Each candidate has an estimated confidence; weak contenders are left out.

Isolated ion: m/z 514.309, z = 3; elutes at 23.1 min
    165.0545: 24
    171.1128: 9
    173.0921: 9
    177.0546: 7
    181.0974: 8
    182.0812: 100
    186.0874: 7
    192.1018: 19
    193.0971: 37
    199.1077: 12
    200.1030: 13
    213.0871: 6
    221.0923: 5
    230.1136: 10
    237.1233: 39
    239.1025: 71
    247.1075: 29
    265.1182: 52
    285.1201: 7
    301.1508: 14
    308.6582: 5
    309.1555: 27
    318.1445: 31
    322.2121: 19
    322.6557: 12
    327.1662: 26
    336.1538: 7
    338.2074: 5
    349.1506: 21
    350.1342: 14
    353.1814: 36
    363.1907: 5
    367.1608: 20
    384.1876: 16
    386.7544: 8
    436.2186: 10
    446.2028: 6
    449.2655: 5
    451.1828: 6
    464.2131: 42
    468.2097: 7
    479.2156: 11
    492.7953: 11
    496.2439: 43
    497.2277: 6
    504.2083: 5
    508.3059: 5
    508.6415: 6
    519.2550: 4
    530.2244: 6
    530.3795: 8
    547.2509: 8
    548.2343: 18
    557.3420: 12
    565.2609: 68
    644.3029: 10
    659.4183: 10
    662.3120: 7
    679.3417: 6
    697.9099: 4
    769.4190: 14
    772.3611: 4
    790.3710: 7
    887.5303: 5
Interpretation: RVLSTPDLEVRKK
Assignment confidence: probable
PTMs: none; Bonds covered: 6 of 12; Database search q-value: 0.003; Neutral mass: 1539.905 Da; Stretches of unproven order: R1-T5, V10-K12
Peaks accounted for: 386.7544 = y6^2; 492.7953 = y8^2; 508.3059 = precursor-H2O^3; 508.6415 = precursor-H2O^3 iso1; 530.3795 = y4; 557.3420 = b5; 659.4183 = y5; 697.9099 = b12^2; 769.4190 = b7; 887.5303 = y7
Likely also present: YTAQPTQGY (2+, m/z 514.74): 182.0812 = y1; 239.1025 = y2; 265.1182 = b2; 336.1538 = b3; 367.1608 = y3; 464.2131 = b4; 468.2097 = y4; 565.2609 = y5; 662.3120 = b6; 790.3710 = b7

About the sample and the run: Species sampled: Homo sapiens. W6/32 immunoprecipitation of MHC class I from CHAPS lysates, TFA elution, split onto C18 Sep-Pak with 5/20/35/50% ACN or sequential elution, C18 desalting; nanoLC (EASY-nLC 1200, C18-AQ, 44 min) on Orbitrap Exploris 480 / Q Exactive, DDA. Conditions of this sample: strain: LP-1; material: cell line MHC class I immunopeptides; extract: 35% acetonitrile C18 elution. The analysis was done without digesting the sample with a protease. Fragmentation mode: HCD.